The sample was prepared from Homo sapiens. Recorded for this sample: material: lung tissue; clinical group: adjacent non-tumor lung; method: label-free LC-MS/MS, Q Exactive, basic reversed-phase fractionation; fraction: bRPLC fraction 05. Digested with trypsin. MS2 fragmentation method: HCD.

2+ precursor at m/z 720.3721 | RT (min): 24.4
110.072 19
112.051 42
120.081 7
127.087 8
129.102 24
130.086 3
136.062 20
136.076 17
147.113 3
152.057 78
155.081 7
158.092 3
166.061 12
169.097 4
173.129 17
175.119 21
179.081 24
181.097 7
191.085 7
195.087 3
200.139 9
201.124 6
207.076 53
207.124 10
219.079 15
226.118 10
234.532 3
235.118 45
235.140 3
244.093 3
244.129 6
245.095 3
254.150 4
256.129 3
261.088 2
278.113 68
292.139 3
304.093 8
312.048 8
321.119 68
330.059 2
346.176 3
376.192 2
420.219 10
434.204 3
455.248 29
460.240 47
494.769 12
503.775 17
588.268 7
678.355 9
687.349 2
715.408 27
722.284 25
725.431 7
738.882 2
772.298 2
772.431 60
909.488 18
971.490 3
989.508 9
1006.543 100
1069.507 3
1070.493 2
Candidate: [+43.0058]-YNIPHGPVVGSTR
P(correct): 99%
Mods: carbamylation on the N-terminus
Intensity explained: 57%
Protein: Emerin (EMD, P50402)
Residues: 19-31
Measured neutral mass: 1438.730 Da
Order not fixed by the main ion series: P7-V9, G10-T12
Assigned peaks:
m/z 110.07: immonium H
m/z 127.09: GP-CO internal
m/z 136.08: immonium Y
m/z 155.08: GP internal
m/z 158.09: y1-NH3
m/z 175.12: y1
m/z 179.08: a1
m/z 195.09: HG internal
m/z 207.08: b1
m/z 207.12: PH-CO internal
m/z 226.12: VGS-H2O internal
m/z 235.12: PH internal
m/z 244.13: VGS internal
m/z 254.15: GPV internal
m/z 292.14: PHG internal
m/z 304.09: b2-NH3
m/z 321.12: b2
m/z 346.18: y3-NH3
m/z 420.22: y4
m/z 434.20: b3
m/z 455.25: y9++
m/z 494.77: y10-H2O++
m/z 503.78: y10++
m/z 715.41: y7
m/z 772.43: y8
m/z 909.49: y9
m/z 989.51: y10-NH3
m/z 1006.54: y10